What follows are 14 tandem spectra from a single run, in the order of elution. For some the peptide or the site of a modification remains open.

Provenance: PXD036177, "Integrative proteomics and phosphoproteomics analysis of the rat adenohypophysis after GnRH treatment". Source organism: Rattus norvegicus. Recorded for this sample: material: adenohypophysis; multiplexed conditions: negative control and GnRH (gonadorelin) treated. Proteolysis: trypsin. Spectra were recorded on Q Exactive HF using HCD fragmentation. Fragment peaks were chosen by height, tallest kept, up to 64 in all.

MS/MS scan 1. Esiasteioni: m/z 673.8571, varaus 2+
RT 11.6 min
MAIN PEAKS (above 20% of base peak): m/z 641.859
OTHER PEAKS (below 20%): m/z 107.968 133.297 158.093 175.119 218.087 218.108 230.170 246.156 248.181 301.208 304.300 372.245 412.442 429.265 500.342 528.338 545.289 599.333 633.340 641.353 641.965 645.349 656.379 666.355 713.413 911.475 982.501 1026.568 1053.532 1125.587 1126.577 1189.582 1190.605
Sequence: (tmt)-AAGVQGPSQM(ox)R
Estimated confidence: highly likely
Next best: none in contention
Fragment annotation: y1-NH3 at 158.093 | y1 at 175.119 | cleaved tag at 230.170 | b1 at 301.208 | b2 at 372.245 | b3 at 429.265 | a4 at 500.342 | b4 at 528.338 | parent-CH4SO^2+ at 641.859 | b6 at 713.413 | y9-CH4SO at 911.475 | y10-CH4SO at 982.501

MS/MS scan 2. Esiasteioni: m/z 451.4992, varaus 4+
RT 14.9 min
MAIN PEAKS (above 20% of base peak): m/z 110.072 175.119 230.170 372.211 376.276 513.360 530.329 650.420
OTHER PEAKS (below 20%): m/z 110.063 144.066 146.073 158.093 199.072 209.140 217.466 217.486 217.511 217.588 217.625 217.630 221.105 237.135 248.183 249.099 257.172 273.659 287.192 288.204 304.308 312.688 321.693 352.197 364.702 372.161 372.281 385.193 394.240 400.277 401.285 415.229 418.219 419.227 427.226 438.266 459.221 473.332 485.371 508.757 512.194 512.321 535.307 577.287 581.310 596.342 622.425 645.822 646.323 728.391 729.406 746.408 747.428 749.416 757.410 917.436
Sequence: (tmt)-GIIHHVC(cam)DEHK(tmt)
Estimated confidence: almost certain
Next best: none in contention
Fragment annotation: H immonium at 110.072 | internal HV-CO at 209.140 | cleaved tag at 230.170 | internal HV at 237.135 | y2^2+ at 257.172 | b1 at 287.192 | y3-H2O^2+ at 312.688 | y3^2+ at 321.693 | a2 at 372.281 | y1 at 376.276 | y7^3+ at 385.193 | b5^2+ at 394.240 | b2 at 400.277 | y5^2+ at 459.221 | a3 at 485.371 | y6^2+ at 508.757 | internal HVC(cam)D at 512.194 | b3 at 513.360 | y7^2+ at 577.287 | b8^2+ at 581.310 | a4 at 622.425 | b9^2+ at 645.822 | b9^2+ 13C at 646.323 | b4 at 650.420 | y4 at 757.410 | y5 at 917.436

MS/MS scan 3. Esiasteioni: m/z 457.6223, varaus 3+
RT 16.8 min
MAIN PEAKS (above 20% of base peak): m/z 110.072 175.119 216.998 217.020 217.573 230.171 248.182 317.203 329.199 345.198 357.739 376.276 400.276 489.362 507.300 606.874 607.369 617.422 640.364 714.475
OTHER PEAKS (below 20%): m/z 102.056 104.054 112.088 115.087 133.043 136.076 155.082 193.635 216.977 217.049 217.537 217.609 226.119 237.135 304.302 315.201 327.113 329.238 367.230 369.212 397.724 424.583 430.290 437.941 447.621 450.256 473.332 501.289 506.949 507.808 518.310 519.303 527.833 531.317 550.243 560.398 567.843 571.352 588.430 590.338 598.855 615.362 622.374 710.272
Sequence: (tmt)-SPSRPGALK(tmt)
Estimated confidence: almost certain
Next best: none in contention
Fragment annotation: R-NH3 immonium at 112.088 | internal PGA at 226.119 | cleaved tag at 230.171 | b1 at 317.203 | b4^2+ at 329.199 | y5^2+ at 357.739 | b5-NH3^2+ at 369.212 | y1 at 376.276 | b6-NH3^2+ at 397.724 | y2 at 489.362 | b3 at 501.289 | y8^2+ at 527.833 | y3 at 560.398 | y4 at 617.422 | b4-NH3 at 640.364 | y5 at 714.475

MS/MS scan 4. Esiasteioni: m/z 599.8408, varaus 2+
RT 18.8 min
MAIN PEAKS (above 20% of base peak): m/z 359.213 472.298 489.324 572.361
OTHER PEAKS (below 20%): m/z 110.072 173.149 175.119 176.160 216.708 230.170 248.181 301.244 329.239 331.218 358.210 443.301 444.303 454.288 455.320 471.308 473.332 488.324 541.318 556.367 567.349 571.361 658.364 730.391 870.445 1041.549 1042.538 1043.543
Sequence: (tmt)-VPDQGAAGVR
Estimated confidence: highly likely
Next best: none in contention
Fragment annotation: y1 at 175.119 | cleaved tag at 230.170 | a1 at 301.244 | b1 at 329.239 | b3 at 541.318 | y7 at 658.364 | y9 at 870.445

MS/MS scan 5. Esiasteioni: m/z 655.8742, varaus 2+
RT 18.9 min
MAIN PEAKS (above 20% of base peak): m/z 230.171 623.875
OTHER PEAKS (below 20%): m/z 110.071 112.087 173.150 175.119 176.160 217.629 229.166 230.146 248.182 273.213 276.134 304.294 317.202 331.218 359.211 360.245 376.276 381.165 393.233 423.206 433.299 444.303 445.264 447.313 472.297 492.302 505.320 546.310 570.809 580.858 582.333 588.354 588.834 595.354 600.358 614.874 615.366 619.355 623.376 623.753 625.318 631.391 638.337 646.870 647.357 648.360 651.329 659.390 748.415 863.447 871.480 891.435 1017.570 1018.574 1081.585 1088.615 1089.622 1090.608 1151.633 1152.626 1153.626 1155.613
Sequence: (tmt)-SQTLM(ox)EK(tmt)
Estimated confidence: highly likely
Next best: none in contention
Fragment annotation: cleaved tag at 230.171 | b1 at 317.202 | y1 at 376.276 | b2 at 445.264 | y2 at 505.320 | b3 at 546.310 | y3-CH4SO at 588.354 | parent-CH4SO^2+ at 623.875 | parent-H2O^2+ at 646.870 | parent-NH3^2+ at 647.357 | b4 at 659.390 | y4-NH3 at 748.415

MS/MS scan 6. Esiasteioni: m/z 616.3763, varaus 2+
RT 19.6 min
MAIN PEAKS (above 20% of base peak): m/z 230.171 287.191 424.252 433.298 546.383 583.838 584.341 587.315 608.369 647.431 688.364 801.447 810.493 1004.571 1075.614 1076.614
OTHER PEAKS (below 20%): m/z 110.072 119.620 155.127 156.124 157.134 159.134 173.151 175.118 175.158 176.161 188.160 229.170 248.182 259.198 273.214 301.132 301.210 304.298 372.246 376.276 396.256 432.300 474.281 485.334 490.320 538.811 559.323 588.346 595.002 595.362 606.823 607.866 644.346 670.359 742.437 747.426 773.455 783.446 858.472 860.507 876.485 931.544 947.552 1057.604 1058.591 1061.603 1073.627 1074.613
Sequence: (tmt)-AALQENK(tmt)
Estimated confidence: highly likely
Next best: none in contention
Fragment annotation: cleaved tag at 230.171 | a1 at 273.214 | b1 at 301.210 | b2 at 372.246 | y1 at 376.276 | b3 at 485.334 | y2 at 490.320 | parent-NH3^2+ at 607.866 | b5 at 742.437 | y4 at 747.426 | y5 at 860.507 | y6 at 931.544
Likely also present: (tmt)-GHYTIGK(tmt)/2 at m/z 617.37, with b2 at 424.252 | y2 at 433.298 | y3 at 546.383 | b3 at 587.315 | y4 at 647.431 | b4 at 688.364 | b5 at 801.447 | y5 at 810.493 | b6 at 858.472 | y6 at 947.552

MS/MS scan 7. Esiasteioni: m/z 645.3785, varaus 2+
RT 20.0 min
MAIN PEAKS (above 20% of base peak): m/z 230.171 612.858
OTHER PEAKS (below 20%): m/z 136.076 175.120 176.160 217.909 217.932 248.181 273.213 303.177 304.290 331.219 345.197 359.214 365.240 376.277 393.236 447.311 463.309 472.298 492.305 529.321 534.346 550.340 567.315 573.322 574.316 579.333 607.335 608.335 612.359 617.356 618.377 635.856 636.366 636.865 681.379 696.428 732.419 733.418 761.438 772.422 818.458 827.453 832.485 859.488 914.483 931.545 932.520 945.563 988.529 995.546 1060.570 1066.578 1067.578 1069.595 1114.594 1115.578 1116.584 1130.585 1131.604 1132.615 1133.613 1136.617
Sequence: (tmt)-ELGPNSSK(tmt)
Estimated confidence: almost certain
Next best: none in contention
Fragment annotation: cleaved tag at 230.171 | a1 at 331.219 | b1 at 359.214 | y1 at 376.277 | y2 at 463.309 | b2 at 472.298 | b3 at 529.321 | y3 at 550.340 | parent-NH3^2+ at 636.865 | y5 at 761.438 | y6 at 818.458 | b6 at 827.453 | b7 at 914.483 | y7 at 931.545

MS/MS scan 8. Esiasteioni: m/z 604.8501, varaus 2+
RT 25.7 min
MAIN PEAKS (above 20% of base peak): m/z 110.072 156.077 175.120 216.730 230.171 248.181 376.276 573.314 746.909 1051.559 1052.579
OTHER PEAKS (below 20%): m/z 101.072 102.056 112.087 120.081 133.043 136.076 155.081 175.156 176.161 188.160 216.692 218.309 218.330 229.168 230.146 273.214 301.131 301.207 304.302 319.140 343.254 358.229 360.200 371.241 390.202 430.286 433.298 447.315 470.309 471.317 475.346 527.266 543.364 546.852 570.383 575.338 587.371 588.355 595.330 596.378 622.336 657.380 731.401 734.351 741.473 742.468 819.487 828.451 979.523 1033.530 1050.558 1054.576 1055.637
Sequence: (tmt)-C(cam)MAAAVK(tmt)
Estimated confidence: highly likely
Next best: none in contention
Fragment annotation: C(cam) immonium at 133.043 | cleaved tag at 230.171 | y1 at 376.276 | b1 at 390.202 | y2 at 475.346 | b5 at 734.351 | y6 at 819.487

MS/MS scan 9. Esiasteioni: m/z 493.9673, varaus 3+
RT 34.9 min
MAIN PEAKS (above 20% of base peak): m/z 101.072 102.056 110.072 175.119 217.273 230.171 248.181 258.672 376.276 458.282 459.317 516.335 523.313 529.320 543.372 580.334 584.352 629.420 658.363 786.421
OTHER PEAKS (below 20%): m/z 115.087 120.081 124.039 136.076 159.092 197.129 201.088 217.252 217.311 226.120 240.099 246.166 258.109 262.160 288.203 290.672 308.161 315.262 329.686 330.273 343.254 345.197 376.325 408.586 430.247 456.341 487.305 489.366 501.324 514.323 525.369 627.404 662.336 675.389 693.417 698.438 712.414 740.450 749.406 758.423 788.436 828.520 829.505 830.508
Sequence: (tmt)-LLSPQQPALQR
Estimated confidence: highly likely
Next best: none in contention
Fragment annotation: Q immonium at 101.072 | y1 at 175.119 | cleaved tag at 230.171 | a1 at 315.262 | b1 at 343.254 | b2 at 456.341 | y4 at 487.305 | b3-H2O at 525.369 | b3 at 543.372 | y5 at 584.352 | y6 at 712.414 | parent^2+ at 740.450
Likely also present: (tmt)-DIAEQLGM(ox)K(tmt)/3 at m/z 493.62, with y1 at 376.276 | b2 at 458.282 | y2 at 523.313 | b3 at 529.320 | y3 at 580.334 | b4 at 658.363 | y4 at 693.417 | b5 at 786.421

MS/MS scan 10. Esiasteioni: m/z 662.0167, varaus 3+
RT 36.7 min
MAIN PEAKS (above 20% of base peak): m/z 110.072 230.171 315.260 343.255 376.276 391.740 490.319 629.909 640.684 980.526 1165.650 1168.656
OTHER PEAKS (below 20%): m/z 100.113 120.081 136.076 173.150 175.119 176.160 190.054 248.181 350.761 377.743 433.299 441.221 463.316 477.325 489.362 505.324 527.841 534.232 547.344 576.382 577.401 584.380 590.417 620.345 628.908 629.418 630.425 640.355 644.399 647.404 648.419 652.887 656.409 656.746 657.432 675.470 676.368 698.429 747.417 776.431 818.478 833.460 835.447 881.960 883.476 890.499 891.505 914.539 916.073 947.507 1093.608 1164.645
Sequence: (tmt)-ALRPDM(ox)GYNTLANFR
Estimated confidence: highly likely
Next best: none in contention
Fragment annotation: F immonium at 120.081 | Y immonium at 136.076 | y1 at 175.119 | cleaved tag at 230.171 | b5^2+ at 391.740 | y5 at 620.345 | parent-CH4SO^3+ at 640.684 | y7 at 835.447
Likely also present: (tmt)-IFGEAAEK(tmt)/2 at m/z 661.89, with y1 at 376.276 | b2 at 490.319 | b3 at 547.344 | y5 at 776.431 | y6 at 833.460 | b7 at 947.507 | y7 at 980.526

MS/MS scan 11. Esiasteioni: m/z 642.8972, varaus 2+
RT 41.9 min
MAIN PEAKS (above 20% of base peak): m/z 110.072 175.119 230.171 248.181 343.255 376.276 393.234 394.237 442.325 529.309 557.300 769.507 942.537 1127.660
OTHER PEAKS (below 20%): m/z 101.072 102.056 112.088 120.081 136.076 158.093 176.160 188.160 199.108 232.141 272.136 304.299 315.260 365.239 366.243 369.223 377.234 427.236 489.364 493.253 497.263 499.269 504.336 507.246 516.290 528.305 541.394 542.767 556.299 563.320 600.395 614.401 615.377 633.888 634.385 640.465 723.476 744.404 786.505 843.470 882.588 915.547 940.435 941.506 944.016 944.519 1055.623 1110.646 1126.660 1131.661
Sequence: (tmt)-LVVVELNNR
Estimated confidence: almost certain
Next best: none in contention
Fragment annotation: E immonium at 102.056 | R-NH3 immonium at 112.088 | y1-NH3 at 158.093 | y1 at 175.119 | cleaved tag at 230.171 | y2-NH3 at 272.136 | a1 at 315.260 | b1 at 343.255 | b2 at 442.325 | y4-NH3 at 499.269 | y4 at 516.290 | b3 at 541.394 | parent-H2O^2+ at 633.888 | parent-NH3^2+ at 634.385 | b4 at 640.465 | y6 at 744.404 | b5 at 769.507 | y7 at 843.470 | b6 at 882.588 | y8 at 942.537

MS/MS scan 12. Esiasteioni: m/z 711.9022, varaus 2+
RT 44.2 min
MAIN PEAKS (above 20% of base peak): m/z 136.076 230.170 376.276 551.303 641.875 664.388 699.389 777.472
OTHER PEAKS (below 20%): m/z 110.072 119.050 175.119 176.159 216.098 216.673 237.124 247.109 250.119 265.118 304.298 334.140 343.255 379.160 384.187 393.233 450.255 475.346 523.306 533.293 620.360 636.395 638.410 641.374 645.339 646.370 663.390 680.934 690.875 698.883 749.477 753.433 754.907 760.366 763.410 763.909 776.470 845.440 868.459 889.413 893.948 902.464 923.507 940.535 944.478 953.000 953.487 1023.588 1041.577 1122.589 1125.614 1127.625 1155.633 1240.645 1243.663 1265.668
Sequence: (tmt)-AFAYLQVPER
Estimated confidence: about even
Next best: none in contention
Fragment annotation: Y immonium at 136.076 | y1 at 175.119 | cleaved tag at 230.170 | y3-NH3 at 384.187 | b6 at 923.507 | y9 at 1122.589

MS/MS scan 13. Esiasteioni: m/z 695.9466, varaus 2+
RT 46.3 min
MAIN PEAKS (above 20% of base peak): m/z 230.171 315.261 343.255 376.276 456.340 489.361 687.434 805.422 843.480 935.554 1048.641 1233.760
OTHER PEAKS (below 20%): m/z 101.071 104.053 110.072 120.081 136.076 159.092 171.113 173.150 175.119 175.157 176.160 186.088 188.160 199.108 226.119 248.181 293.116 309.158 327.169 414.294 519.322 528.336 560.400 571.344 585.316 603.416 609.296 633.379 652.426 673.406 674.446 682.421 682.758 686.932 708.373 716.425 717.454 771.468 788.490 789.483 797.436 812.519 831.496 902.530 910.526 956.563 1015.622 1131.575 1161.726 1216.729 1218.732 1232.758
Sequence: (tmt)-ILFNNAIK(tmt)
Estimated confidence: almost certain
Next best: none in contention
Fragment annotation: F immonium at 120.081 | internal NA at 186.088 | cleaved tag at 230.171 | a1 at 315.261 | b1 at 343.255 | y1 at 376.276 | b2 at 456.340 | y2 at 489.361 | y3 at 560.400 | b3 at 603.416 | y4 at 674.446 | parent-H2O^2+ at 686.932 | parent-NH3^2+ at 687.434 | b4 at 717.454 | y5-NH3 at 771.468 | y5 at 788.490 | b5 at 831.496 | b6 at 902.530 | y6 at 935.554 | b7 at 1015.622 | y7 at 1048.641

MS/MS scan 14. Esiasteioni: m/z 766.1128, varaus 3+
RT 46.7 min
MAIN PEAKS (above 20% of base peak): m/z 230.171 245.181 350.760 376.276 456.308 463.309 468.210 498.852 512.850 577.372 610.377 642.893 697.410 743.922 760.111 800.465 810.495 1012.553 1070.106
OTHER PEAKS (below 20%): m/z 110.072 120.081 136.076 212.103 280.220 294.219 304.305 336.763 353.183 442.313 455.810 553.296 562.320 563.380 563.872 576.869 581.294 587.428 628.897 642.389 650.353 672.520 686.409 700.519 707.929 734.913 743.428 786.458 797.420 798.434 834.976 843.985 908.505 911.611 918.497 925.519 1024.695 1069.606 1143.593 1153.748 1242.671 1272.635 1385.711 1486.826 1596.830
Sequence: (tmt)-K(tmt)IPNIEMSDLSFSK(tmt)
Estimated confidence: almost certain
Next best: none in contention
Fragment annotation: F immonium at 120.081 | internal PN at 212.103 | cleaved tag at 230.171 | b1^2+ at 294.219 | b2^2+ at 350.760 | y1 at 376.276 | b4^2+ at 456.308 | y2 at 463.309 | b5^2+ at 512.850 | b6^2+ at 577.372 | b1 at 587.428 | y3 at 610.377 | b7^2+ at 642.893 | a2 at 672.520 | b8^2+ at 686.409 | y4 at 697.410 | b2 at 700.519 | b9-H2O^2+ at 734.913 | b9^2+ at 743.922 | parent-H2O^3+ at 760.111 | b10^2+ at 800.465 | y5 at 810.495 | b11-H2O^2+ at 834.976 | b11^2+ at 843.985 | b4 at 911.611 | y6 at 925.519 | y7 at 1012.553 | b5 at 1024.695 | y8 at 1143.593 | y9 at 1272.635 | y10 at 1385.711 | b9 at 1486.826 | y12 at 1596.830